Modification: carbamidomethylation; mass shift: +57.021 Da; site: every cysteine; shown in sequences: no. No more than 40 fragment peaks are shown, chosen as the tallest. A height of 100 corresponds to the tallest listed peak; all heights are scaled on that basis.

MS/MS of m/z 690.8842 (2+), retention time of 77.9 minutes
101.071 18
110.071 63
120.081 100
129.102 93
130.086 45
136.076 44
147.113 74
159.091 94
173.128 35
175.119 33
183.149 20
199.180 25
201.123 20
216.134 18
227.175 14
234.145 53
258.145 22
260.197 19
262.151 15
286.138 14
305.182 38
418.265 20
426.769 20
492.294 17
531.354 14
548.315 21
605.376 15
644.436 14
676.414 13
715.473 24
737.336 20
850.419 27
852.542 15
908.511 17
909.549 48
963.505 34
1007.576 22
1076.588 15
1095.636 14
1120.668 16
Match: N[Deamidated]GLWGHALLLASK
Conf.: fairly confident, 95%
Next best: none found
Modifications: deamidation on N1; Molecular formula: C64H101N17O17; Error: -1.7 ppm; Backbone bonds with an ion: 10 of 12; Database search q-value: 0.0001; Residues whose order the peaks leave open: N1-L3
Peaks accounted for: 159.091 W immonium, 129.102 y1-H2O, 147.113 y1, 110.071 H immonium, 234.145 y2, 909.549 y9, 130.086 y1-NH3, 305.182 y3, 963.505 b9, 850.419 b8, 199.180 LL-CO internal, 715.473 y7, 258.145 a3, 548.315 y10++, 418.265 y4, 426.769 y8++, 737.336 b7, 216.134 y2-H2O, 1076.588 b10, 531.354 y5, 644.436 y6, 227.175 LL internal, 286.138 b3, 1095.636 y10

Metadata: This one is from Homo sapiens. The protease here was trypsin. Fragmentation by HCD; spectra measured on Q Exactive Plus.